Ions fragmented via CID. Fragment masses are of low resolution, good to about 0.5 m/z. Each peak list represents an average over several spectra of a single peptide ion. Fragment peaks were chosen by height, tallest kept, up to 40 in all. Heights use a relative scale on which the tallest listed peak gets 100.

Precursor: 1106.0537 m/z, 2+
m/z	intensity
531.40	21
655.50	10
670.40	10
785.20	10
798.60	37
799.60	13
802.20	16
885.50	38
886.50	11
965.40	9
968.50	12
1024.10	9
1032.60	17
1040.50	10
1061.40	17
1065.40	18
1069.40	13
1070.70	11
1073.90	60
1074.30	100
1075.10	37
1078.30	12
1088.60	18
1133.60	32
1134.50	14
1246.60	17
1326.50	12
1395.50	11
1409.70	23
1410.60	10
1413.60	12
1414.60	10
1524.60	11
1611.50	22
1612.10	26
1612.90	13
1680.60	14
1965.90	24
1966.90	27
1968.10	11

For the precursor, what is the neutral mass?
2210.093 Da = 2 × (m/z − 1.00728).

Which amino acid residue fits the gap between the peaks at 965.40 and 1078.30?
A residue mass of 113.08, that of leucine or isoleucine (L/I), matches the observed gap of 112.90.

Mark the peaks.
531.40: y5+; 798.60: y8+; 885.50: y9+; 1032.60: y10+; 1133.60: y11+; 1246.60: y12+; 1409.70: y13+; 1524.60: y14+; 802.20: b7+; 965.40: b8+; 1078.30: b9+; 1326.50: b11+; 1413.60: b12+; 1680.60: b15+; 1965.90: b18+; 670.40: b6-NH3+; 785.20: b7-NH3+; 1061.40: b9-NH3+; 1395.50: b12-H2O+; 799.60: y8+ iso1; 886.50: y9+ iso1; 1134.50: y11+ iso1; 1410.60: y13+ iso1; 1414.60: b12+ iso1

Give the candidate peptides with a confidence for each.
FPNLQSDYITM(ox)SPGIGLDVK
Assignment confidence: secure
Lower-ranked matches: none found

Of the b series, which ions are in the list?
b7, b8, b9, b11, b12, b15 and b18.